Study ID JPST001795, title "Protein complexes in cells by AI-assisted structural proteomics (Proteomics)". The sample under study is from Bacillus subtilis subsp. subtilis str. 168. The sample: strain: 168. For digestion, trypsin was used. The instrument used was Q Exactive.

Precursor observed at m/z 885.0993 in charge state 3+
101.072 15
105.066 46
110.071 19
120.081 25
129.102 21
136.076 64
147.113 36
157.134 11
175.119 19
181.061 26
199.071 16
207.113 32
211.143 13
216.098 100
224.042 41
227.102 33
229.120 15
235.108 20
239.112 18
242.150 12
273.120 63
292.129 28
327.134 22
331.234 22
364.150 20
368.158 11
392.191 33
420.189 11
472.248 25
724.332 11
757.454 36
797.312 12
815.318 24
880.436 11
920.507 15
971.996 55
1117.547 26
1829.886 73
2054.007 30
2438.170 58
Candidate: SQGFYQLANDLETEHYPTLDALK
Match probability: 90%
Formula: C119H177N29O40
Share of listed intensity explained: 67%
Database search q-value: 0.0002
Protein: Uncharacterized methyltransferase YrrT (yrrT, O32029)
Protein positions: 164-186
Species: Bacillus subtilis
Measured neutral mass: 2652.276 Da
Interpreted peaks:
216.10 → b2
1829.89 → y16
136.08 → immonium Y
273.12 → b3
2438.17 → y21
972.00 → y17++
757.45 → y7
147.11 → y1
392.19 → a4
2054.01 → y18-NH3
292.13 → int(YQ)
1117.55 → y19++
120.08 → immonium F
331.23 → y3
129.10 → y1-H2O
110.07 → immonium H
199.07 → b2-NH3
920.51 → y8
101.07 → immonium Q
229.12 → int(DL)
242.15 → int(QL)
368.16 → int(GFY)
420.19 → b4